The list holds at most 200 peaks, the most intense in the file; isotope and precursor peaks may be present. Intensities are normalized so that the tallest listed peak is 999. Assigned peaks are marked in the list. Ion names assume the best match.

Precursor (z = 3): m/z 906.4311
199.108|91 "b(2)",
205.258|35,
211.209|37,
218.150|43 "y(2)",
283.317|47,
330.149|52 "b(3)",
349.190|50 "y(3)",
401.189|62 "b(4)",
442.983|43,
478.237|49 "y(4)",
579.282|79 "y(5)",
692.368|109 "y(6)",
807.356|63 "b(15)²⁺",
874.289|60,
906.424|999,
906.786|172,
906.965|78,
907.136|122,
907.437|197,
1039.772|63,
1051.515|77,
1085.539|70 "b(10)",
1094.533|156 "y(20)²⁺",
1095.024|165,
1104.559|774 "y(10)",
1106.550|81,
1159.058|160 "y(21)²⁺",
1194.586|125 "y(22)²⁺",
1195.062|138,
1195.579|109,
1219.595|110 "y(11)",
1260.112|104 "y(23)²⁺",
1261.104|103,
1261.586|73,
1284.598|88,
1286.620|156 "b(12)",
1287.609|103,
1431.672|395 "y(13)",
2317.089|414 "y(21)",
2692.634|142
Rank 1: TPMAESIARQSNPDDPESVLTEMAK [0.99]
Precursor mass error: +1.1 ppm; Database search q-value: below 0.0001; Measured neutral mass: 2716.271 Da; Order taken from the database: T1-P2, S6-Q10, S11-N12, P13-D14, P16-V19, A24-K25

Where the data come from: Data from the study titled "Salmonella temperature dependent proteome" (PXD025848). The sample under study is from Salmonella enterica subsp. enterica serovar Typhimurium str. 14028S. Proteolysis was carried out with trypsin. Spectrometer: Q Exactive.